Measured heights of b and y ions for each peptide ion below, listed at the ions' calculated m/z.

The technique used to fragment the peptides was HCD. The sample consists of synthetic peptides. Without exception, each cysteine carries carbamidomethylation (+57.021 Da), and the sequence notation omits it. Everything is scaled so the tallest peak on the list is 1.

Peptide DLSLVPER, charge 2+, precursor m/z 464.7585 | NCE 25
	229.118 <0.342> b2+
	250.645 <0.016> y4++
	304.162 <0.006> y2+
	307.187 <0.002> y5++
	316.150 <0.155> b3+
	350.703 <0.020> y6++
	401.214 <0.645> y3+
	407.245 <0.003> y7++
	429.234 <0.068> b4+
	500.283 <0.428> y4+
	528.303 <0.034> b5+
	613.367 <0.281> y5+
	700.399 <1.000> y6+

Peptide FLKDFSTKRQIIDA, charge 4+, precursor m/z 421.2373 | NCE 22
	205.082 <0.090> y2+
	252.644 <0.008> b4++
	261.160 <0.074> b2+
	369.695 <0.010> b6++
	455.594 <0.049> b11+++
	472.780 <0.008> y8++
	474.596 <0.028> y12+++
	493.289 <0.092> b12+++
	504.282 <0.019> b4+
	512.291 <0.073> y13+++
	516.296 <0.033> y9++
	531.631 <1.000> b13+++
	626.346 <0.012> b10++
	647.344 <0.016> y11++
	682.888 <0.056> b11++

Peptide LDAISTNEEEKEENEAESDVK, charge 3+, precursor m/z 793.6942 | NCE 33
	147.113 <0.234> y1+
	229.118 <1.000> b2+
	246.181 <0.418> y2+
	300.155 <0.893> b3+
	361.208 <0.073> y3+
	448.240 <0.185> y4+
	577.283 <0.067> y5+
	648.320 <0.214> y6+
	777.362 <0.102> y7+
	889.882 <0.120> y15++
	891.405 <0.110> y8+
	940.406 <0.134> y16++
	983.922 <0.551> y17++
	1020.448 <0.116> y9+
	1040.464 <0.109> y18++
	1075.982 <0.180> y19++
	1133.496 <0.141> y20++
	1149.491 <0.198> y10+
	1277.586 <0.104> y11+
	1406.628 <0.056> y12+
	1535.671 <0.062> y13+

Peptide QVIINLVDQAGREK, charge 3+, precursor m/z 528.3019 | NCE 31
	147.113 <0.134> y1+
	228.134 <0.466> b2+
	280.661 <0.018> y5++
	341.218 <0.291> b3+
	344.690 <0.087> y6++
	402.204 <0.175> y7++
	432.257 <0.019> y3+
	451.738 <0.214> y8++
	454.302 <0.068> b4+
	489.278 <0.283> y4+
	508.280 <0.242> y9++
	560.315 <0.370> y5+
	565.302 <0.656> y10++
	568.345 <0.086> b5+
	621.844 <0.556> y11++
	678.386 <0.503> y12++
	681.429 <0.065> b6+
	688.374 <0.353> y6+
	727.920 <0.027> y13++
	803.401 <1.000> y7+
	902.469 <0.367> y8+
	1015.553 <0.074> y9+
	1129.596 <0.087> y10+

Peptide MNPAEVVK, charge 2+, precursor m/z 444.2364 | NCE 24
	147.113 <0.023> y1+
	246.091 <0.381> b2+
	246.181 <0.016> y2+
	321.695 <0.322> y6++
	343.143 <0.001> b3+
	345.250 <0.019> y3+
	378.716 <0.037> y7++
	414.181 <0.001> b4+
	474.292 <0.021> y4+
	543.223 <0.002> b5+
	545.329 <0.034> y5+
	642.382 <1.000> y6+
	741.360 <0.001> b7+
	756.425 <0.115> y7+

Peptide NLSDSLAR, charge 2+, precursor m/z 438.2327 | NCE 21
	175.119 <0.011> y1+
	228.134 <0.352> b2+
	246.156 <0.026> y2+
	315.166 <0.026> b3+
	324.669 <0.005> y6++
	359.240 <0.016> y3+
	381.211 <0.044> y7++
	446.272 <0.053> y4+
	517.225 <0.005> b5+
	561.299 <0.130> y5+
	648.331 <1.000> y6+
	761.415 <0.028> y7+

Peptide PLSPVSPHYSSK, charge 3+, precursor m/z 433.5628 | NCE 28
	147.113 <0.109> y1+
	211.144 <0.430> b2+
	234.145 <0.046> y2+
	298.176 <0.249> b3+
	311.153 <0.089> y5++
	321.177 <0.086> y3+
	359.680 <0.221> y6++
	403.196 <0.132> y7++
	408.224 <0.034> b8++
	452.730 <0.101> y8++
	484.240 <0.130> y4+
	494.297 <0.035> b5+
	501.256 <0.947> y9++
	544.772 <1.000> y10++
	601.314 <0.093> y11++
	621.299 <0.155> y5+
	718.352 <0.408> y6+
	805.384 <0.489> y7+
	904.452 <0.192> y8+
	1001.505 <0.102> y9+

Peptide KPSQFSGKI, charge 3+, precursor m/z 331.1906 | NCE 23
	132.102 <0.080> y1+
	202.629 <0.120> y4++
	226.155 <0.437> b2+
	260.197 <0.118> y2+
	313.187 <0.096> b3+
	317.218 <0.424> y3+
	338.177 <0.048> b6++
	404.250 <1.000> y4+
	441.246 <0.454> b4+
	551.319 <0.277> y5+
	588.314 <0.107> b5+